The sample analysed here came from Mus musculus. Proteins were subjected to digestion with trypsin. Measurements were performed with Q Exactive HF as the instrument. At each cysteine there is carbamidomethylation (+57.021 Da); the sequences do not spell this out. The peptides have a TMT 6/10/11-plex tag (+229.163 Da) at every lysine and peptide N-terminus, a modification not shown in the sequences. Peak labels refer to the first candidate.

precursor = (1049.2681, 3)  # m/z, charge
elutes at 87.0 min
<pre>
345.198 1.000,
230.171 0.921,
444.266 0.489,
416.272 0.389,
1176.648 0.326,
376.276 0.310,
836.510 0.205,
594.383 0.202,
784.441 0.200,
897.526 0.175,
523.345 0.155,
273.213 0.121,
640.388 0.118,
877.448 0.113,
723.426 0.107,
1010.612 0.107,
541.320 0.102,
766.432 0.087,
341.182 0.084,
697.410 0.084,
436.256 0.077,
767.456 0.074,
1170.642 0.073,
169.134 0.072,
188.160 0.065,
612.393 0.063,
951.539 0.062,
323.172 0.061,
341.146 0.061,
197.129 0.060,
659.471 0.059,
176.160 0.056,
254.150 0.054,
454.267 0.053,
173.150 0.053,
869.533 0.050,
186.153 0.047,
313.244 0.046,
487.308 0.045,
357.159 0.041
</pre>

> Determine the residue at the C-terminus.
Lysine [K].

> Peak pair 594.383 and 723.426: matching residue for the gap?
The step is 129.043; glutamate (E) has residue mass 129.043 and matches it.

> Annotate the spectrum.
y1 (376.276) | y2 (523.345) | y3 (594.383) | y4 (723.426) | y5 (836.510) | y6 (951.539) | y8 (1176.648) | y9++ (767.456) | b1 (345.198) | b2 (444.266) | b3 (541.320) | b4 (640.388) | b5 (697.410) | b6 (784.441) | b7 (897.526) | b8 (1010.612) | b9 (1170.642) | b6-H2O (766.432) | a2 (416.272) | a4 (612.393) | a7 (869.533) | int(VP-CO) (169.134) | int(VP) (197.129) | int(PVG) (254.150) | int(PQD) (341.146) | int(PVGS) (341.182) | int(PVGSI) (454.267) | int(EK) (487.308) | cleaved tag (230.171)

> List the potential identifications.
DVPVGSIICITVEKPQDIEAFK, probability 0.99

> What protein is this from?
Dihydrolipoyllysine-residue acetyltransferase component of pyruvate dehydrogenase complex, mitochondrial (Dlat, Q8BMF4), residues 155 to 176.

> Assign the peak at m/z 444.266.
The peak at m/z 444.266 is the ion b2, which here means the first 2 residues (DV), charge 1+.